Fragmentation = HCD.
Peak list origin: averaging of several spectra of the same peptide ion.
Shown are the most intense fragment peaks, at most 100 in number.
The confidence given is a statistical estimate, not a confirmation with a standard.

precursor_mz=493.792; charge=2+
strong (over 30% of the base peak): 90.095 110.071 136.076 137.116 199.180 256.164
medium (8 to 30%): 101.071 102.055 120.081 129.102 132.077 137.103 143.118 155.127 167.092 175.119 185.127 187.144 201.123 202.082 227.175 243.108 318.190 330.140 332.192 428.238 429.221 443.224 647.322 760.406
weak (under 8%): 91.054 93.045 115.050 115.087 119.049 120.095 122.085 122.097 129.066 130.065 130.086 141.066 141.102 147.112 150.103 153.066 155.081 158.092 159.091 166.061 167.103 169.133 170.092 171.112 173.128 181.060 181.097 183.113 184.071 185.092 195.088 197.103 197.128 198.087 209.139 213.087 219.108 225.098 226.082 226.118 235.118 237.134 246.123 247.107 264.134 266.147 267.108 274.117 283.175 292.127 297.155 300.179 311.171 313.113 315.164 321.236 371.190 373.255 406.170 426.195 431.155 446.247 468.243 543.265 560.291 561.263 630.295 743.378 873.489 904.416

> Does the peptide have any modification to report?
Modified: yes (a heavy SILAC label on K8).

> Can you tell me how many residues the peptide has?
8 amino acid residues.

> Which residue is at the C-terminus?
The residue is lysine (K).

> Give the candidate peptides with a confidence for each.
  LILSNQYK[Label:13C(6)15N(2)] (prob. 99%)

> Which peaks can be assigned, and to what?
155.127 (y1), 318.190 (y2), 446.247 (y3), 560.291 (y4), 647.322 (y5), 760.406 (y6), 873.489 (y7), 227.175 (b2), 137.116 (y1-H2O), 300.179 (y2-H2O), 428.238 (y3-H2O), 429.221 (y3-NH3), 543.265 (y4-NH3), 630.295 (y5-NH3), 743.378 (y6-NH3), 199.180 (a2), 297.155 (internal-LSN-H2O), 315.164 (internal-LSN), 330.140 (internal-SNQ), 406.170 (internal-NQY), 443.224 (internal-LSNQ), 101.071 (immonium Q), 136.076 (immonium Y)

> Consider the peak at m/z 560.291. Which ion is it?
What appears at m/z 560.291 is y4, namely the last 4 residues (NQYK), charge 1+.

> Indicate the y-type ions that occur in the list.
y1, y2, y3, y4, y5, y6 and y7.

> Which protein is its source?
UPF0304 protein YfbU (yfbU, P0A8W8), residues 9 to 16.